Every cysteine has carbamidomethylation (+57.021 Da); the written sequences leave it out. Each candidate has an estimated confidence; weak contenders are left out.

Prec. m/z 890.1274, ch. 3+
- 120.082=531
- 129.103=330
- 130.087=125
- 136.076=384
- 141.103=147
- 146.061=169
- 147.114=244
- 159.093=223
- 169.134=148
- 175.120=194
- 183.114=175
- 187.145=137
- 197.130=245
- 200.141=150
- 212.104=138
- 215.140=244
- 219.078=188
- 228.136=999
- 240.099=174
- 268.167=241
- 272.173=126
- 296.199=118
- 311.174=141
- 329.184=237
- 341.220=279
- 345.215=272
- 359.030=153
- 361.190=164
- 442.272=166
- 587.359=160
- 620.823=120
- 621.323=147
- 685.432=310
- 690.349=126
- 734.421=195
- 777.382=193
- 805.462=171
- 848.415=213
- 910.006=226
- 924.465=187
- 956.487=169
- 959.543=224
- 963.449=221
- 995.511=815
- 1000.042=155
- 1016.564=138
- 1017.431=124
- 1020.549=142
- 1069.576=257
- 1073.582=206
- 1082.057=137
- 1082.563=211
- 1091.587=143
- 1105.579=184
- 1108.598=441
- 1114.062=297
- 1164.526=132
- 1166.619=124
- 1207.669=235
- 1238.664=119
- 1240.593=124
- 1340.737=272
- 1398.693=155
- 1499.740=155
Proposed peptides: {"INLTPVALM(+15.99)EATCFANTAFGGKPTK": "secure, 99%"}
Explained intensity: 43%
Bonds covered: 13 of 24
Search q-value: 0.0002
Stretches of unproven order: I1-N2, P5-A11, N16-T17, G20-K22, P23-T24
Fragment annotation:
b2	228.136
Imm-F	120.082
y1-H2O	129.103
y21 2+	1114.062
b3	341.220
y3	345.215
y1	147.114
int. PVA	268.167
int. NLT	329.184
y21-CH4SO 2+ M+1	1082.563
y11-H2O	1073.582
y7	734.421
y15-NH3 2+	777.382
y8	805.462
b4	442.272
y6	587.359
y13	1398.693
y14	1499.740
a2	200.141
y11	1091.587
y10	1020.549
int. NLT-H2O	311.174
y21-CH4SO 2+	1082.057
y1-NH3	130.087
y12	1238.664

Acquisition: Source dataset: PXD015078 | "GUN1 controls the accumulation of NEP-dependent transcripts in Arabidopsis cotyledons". The biological material was derived from Arabidopsis thaliana. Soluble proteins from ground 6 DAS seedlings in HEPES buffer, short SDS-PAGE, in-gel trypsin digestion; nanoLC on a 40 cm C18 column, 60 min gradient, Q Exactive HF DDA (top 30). The sample: strain: Col-0; genotype: wild type; material: seedlings (cotyledons); treatment: lincomycin; time: 6 days after sowing; extract: soluble protein fraction. Digestion protease: trypsin.